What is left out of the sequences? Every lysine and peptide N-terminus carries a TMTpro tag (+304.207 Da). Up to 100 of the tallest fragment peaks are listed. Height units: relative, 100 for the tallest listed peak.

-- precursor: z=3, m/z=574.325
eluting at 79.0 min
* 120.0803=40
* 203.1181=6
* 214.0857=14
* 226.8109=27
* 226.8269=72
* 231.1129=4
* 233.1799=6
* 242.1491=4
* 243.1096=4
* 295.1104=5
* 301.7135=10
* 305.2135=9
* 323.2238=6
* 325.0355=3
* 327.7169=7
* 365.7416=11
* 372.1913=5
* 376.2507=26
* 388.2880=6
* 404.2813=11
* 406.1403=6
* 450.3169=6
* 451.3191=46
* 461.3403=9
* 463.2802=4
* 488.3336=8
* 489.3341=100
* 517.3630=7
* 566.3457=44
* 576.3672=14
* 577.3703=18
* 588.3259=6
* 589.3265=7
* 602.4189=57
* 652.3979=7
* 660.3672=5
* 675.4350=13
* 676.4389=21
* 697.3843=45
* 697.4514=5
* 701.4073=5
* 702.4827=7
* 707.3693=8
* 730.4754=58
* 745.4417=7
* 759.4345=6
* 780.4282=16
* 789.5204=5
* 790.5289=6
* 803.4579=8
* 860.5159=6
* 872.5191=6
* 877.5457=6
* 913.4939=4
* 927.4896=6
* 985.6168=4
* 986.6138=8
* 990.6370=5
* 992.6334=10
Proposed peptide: ALIQFM[Oxidation]MDK (prob. 0.98)
PTMs: oxidation on M6
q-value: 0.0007
Observed mass: 1719.953 Da
Stretches of unproven order: none
Peak identities:
451.3191 y1
566.3457 y2
697.3843 y3
376.2507 b1
489.3341 b2
602.4189 b3
730.4754 b4
877.5457 b5
780.4282 y4-CH4SO
927.4896 y5-CH4SO
860.5159 b5-NH3
461.3403 a2
702.4827 a4
242.1491 internal IQ
295.1104 internal FM[Oxidation]
120.0803 immonium F
305.2135 tag ion
Further peaks fit a co-eluting peptide: VLHPVLVAEALTR, 3+, precursor 574.69. Ions: b2 517.3630, y5 589.3265, y6 660.3672, y7 759.4345, y8 872.5191

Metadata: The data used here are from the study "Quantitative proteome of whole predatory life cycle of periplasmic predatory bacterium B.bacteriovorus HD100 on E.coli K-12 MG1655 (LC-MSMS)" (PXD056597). Sample species: Bdellovibrio bacteriovorus HD100. Cell pellets boiled in SDS/DTT, SP3 cleanup, trypsin digestion, TMTpro 18-plex labelling with pooled reference, high-pH reversed-phase prefractionation into 9 pools, nano-LC C18 DDA on Orbitrap with HCD. The sample: strain: HD100 and K-12 MG1655; material: cell pellet; genotype: wild type; medium: Ca/HEPES buffer. Proteins were digested with trypsin. The peptides were measured on Orbitrap Fusion Lumos.